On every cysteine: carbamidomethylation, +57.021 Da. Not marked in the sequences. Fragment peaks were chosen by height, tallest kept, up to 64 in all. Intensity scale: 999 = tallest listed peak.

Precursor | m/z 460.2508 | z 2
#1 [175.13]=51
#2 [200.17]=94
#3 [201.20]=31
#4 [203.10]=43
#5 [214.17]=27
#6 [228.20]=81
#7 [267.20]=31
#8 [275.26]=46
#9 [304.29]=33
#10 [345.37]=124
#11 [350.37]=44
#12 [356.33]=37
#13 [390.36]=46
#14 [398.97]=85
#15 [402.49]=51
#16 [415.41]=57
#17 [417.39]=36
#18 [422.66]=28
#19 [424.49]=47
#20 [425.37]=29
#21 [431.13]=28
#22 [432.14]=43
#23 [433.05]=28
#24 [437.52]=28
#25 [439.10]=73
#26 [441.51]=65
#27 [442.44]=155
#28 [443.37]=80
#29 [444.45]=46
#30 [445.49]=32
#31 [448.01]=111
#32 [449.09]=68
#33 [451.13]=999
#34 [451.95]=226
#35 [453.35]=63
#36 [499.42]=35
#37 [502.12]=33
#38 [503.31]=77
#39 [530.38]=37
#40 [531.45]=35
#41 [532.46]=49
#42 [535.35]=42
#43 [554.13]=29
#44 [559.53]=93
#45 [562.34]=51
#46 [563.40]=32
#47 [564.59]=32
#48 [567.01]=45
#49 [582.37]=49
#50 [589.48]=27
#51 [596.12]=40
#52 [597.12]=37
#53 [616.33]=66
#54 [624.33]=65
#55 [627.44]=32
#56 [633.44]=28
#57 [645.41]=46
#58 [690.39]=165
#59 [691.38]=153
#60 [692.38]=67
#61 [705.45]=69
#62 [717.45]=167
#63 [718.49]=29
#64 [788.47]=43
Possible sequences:
- MATILDQK (confident)
Molecular formula: C39H70N10O13S
Calculated monoisotopic mass: 918.4845 Da
Precursor mass error: +2.8 ppm
Backbone bonds with an ion: 6 of 7
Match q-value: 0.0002
Source protein: RUN and FYVE domain-containing protein 2 (A0A8W8IM92)
Location: 252-259
Precursor neutral mass: 918.487 Da
Assigned peaks: y2 (275.26), y3 (390.36), y4 (503.31), y5 (616.33), y6 (717.45), y7 (788.47), b2 (203.10), b3 (304.29), b5 (530.38), b6 (645.41), a2 (175.13), prec-H2O^2 (451.13), y6+i (718.49)

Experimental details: Source species: Magallana gigas. Experimental condition: material: gill mitochondria; extract: phosphoprotein-enriched mitochondrial proteins. Proteolysis was carried out with trypsin. MS2 resolution: low (0.5 m/z tolerance).